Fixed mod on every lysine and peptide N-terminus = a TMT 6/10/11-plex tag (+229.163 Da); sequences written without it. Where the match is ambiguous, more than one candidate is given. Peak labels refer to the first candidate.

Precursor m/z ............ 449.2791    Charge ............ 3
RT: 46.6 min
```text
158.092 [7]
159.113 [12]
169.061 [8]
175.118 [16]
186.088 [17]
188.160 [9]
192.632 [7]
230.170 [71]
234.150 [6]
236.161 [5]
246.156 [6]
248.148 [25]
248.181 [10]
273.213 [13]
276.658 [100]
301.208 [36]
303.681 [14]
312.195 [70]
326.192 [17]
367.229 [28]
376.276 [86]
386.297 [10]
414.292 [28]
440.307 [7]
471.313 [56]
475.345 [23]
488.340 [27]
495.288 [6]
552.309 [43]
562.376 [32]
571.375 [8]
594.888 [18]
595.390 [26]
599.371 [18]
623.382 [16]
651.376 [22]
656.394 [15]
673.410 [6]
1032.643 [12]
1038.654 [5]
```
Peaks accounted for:
mz,ion
376.276,y1 +K
475.345,y2 +V
562.376,y3 +S
301.208,b1 +A
414.292,b2 +L
471.313,b3 +G
599.371,b4 +Q
656.394,b5 +G
673.410,y4-NH3
273.213,a1
386.297,a2
571.375,a4
230.170,whole tag
First choice: ALGQGQSVK
Confidence in the match: 0.99
Mass error: +1.8 ppm
Matched intensity: 43%
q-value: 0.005
Species: Homo sapiens
Neutral mass: 1344.815 Da

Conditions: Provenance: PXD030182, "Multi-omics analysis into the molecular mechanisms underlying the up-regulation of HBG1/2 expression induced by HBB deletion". The sample comes from Homo sapiens. Recorded for this sample: strain: HUDEP2; material: cells; mixed conditions: wild type and HBB knockout. Protease for the digest: trypsin. These are HCD spectra acquired on LTQ Orbitrap.